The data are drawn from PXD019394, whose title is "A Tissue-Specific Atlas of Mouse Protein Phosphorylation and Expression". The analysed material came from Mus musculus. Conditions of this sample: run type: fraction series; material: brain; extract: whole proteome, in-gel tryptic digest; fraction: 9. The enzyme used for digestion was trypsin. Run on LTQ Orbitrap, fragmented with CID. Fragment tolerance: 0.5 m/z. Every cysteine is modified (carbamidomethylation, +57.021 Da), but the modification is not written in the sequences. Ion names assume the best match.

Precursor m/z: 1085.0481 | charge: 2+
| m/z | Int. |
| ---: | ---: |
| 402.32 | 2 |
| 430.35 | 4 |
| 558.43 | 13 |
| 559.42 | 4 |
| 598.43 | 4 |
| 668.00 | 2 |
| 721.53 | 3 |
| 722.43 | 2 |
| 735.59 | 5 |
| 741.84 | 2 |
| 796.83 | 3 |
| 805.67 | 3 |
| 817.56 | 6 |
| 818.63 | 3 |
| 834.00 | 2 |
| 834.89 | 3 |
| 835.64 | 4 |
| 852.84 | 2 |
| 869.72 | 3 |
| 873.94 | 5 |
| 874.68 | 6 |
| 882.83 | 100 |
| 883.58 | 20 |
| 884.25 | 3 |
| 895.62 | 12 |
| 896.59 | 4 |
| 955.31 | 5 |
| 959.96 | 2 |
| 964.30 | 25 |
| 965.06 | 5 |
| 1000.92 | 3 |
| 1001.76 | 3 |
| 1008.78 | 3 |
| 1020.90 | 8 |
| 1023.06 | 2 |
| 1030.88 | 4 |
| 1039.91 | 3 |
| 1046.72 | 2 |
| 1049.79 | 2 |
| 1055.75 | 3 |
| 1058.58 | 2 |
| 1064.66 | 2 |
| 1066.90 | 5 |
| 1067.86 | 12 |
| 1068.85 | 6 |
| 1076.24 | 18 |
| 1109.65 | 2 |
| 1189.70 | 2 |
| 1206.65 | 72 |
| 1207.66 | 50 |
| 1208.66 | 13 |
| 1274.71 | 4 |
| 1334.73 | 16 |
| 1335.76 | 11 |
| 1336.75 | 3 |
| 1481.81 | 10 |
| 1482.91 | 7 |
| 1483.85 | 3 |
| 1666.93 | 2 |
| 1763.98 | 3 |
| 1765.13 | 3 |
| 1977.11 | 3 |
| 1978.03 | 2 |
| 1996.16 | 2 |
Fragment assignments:
598.43 → y4
735.59 → y5 +H
895.62 → y6 +C
1109.65 → y8 +TI
1206.65 → y9 +P
1334.73 → y10 +K
668.00 → y10++
1481.81 → y11 +F
805.67 → y12++ +Q
1666.93 → y13 +G
834.00 → y13++
1763.98 → y14 +P
882.83 → y14++
964.30 → y15++ +Y
1020.90 → y16++ +L
1274.71 → b11
1189.70 → y9-NH3
817.56 → b7-H2O
1977.11 → b16-H2O
1076.24 → p-H2O++
818.63 → b7-H2O isotope
896.59 → y6 isotope
1207.66 → y9 isotope
1335.76 → y10 isotope
1482.91 → y11 isotope
1765.13 → y14 isotope
Assignment: ELYPGQFKPTICHYFIR (confidence 99%)
Mods: only the fixed ones; Theoretical neutral mass: 2168.0877 Da; Precursor mass error: -2.8 ppm; Backbone bonds with an ion: 12 of 16; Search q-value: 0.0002; From protein: NAD-dependent protein deacetylase sirtuin-2 (Sirt2, Q8VDQ8); Position in protein: 137-153; Taxon: Mus musculus; Precursor neutral mass: 2168.082 Da; Order not fixed by the main ion series: T10-I11, Y14-R17